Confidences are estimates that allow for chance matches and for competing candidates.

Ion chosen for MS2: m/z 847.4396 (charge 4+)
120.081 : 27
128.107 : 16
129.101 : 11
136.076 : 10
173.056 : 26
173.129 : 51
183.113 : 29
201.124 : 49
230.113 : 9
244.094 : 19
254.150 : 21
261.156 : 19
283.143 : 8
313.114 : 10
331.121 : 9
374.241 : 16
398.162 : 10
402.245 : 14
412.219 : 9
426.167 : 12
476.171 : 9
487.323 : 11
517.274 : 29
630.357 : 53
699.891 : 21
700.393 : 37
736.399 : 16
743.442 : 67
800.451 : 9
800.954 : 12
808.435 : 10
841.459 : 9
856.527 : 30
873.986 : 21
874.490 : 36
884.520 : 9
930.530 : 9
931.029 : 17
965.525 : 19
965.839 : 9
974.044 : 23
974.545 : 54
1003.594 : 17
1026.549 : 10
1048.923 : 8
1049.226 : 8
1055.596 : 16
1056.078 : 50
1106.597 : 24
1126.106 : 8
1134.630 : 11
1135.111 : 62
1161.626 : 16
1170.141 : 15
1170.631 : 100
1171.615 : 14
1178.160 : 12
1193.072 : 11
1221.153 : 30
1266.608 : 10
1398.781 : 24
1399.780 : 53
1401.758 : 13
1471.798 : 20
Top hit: DGASYFYDIPSKTQTKIPGQDAFIILDNIR
Est. probability: 0.90
Formula: C154H236N38O48
Calculated monoisotopic mass: 3385.7194 Da
Share of listed intensity explained: 26%
Source protein: 3-hydroxyacyl-CoA dehydrogenase NAD-binding protein (Celly_2545, F0RIL8)
Protein positions: 448-477
Observed mass: 3385.729 Da
Stretches of unproven order: D1-G2, S4-I9, P10-I17, P18-A22, N28-R30
Fragment matches:
402.245 → y3
517.274 → y4
630.357 → y5
743.442 → y6
856.527 → y7
1003.594 → y8
1471.798 → y13
736.399 → y13^2
1178.160 → y21^2
173.056 → b2
244.094 → b3
313.114 → b4-18
283.143 → internal PGQ
426.167 → internal FYD
120.081 → Imm-F
136.076 → Imm-Y

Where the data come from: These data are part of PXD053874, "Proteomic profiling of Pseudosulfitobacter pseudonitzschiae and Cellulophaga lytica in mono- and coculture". The study covers Cellulophaga lytica and Pseudosulfitobacter pseudonitzschiae. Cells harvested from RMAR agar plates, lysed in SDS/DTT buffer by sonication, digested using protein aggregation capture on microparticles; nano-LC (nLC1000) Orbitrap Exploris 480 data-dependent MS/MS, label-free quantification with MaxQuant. Experimental condition: material: cells from agar colonies; medium: RMAR agar (1.2% agar). The peptides come from proteins digested with trypsin. Instrument = Orbitrap Exploris 480; fragmentation = HCD.